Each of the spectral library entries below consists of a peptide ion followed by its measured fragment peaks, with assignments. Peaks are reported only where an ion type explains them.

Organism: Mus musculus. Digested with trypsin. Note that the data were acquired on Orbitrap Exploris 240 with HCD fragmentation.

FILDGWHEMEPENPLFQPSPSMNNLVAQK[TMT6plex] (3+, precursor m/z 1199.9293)
110.071 58 (imm. H),
120.081 59 (imm. F),
167.081 15 (int(PS-18)),
183.149 37 (int(PL-28)),
185.092 17 (int(PS)),
211.144 54 (int(PL)),
227.102 14 (int(EP)),
230.170 61 (intact tag),
233.164 30 (a2),
261.160 21 (b2),
341.145 52 (int(PEN)),
376.275 75 (y1),
504.334 60 (y2),
527.190 16 (int(HEME)),
575.371 100 (y3),
674.438 75 (y4),
787.525 23 (y5),
812.938 25 (y13-18^2),
869.430 26 (b7),
901.571 20 (y6),
998.478 18 (b8),
1015.609 20 (y7),
1129.507 21 (b9),
1258.557 53 (b10),
1259.560 53 (b10 iso1),
1330.741 29 (y10),
1514.820 33 (y12),
1515.818 44 (y12 iso1),
1598.699 18 (b13)
Probability: 99%

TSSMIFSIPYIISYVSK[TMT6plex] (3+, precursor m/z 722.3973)
120.081 22 (imm. F),
136.075 57 (imm. Y),
171.076 4 (b2-18),
189.087 6 (b2),
201.123 4 (int(SI)),
219.080 4 (int(SM)),
223.108 11 (int(SY-28)),
227.175 4 (int(II)),
230.170 26 (intact tag),
233.128 23 (int(PY-28)),
251.102 4 (int(SY)),
258.108 16 (b3-18),
261.123 35 (int(PY)),
276.119 9 (b3),
374.207 25 (int(IPY)),
376.275 34 (y1),
379.164 4 (a4),
389.149 9 (b4-18),
407.159 6 (b4),
445.297 4 (y2-18),
463.307 100 (y2),
487.290 5 (int(IPYI)),
492.247 5 (a5),
502.233 6 (b5-18),
520.243 5 (b5),
562.375 69 (y3),
725.439 26 (y4),
736.331 6 (b7-18),
812.471 53 (y5),
849.413 4 (b8-18),
867.426 4 (b8),
925.553 25 (y6),
1038.642 5 (y7),
1298.760 6 (y9)
Probability: 99%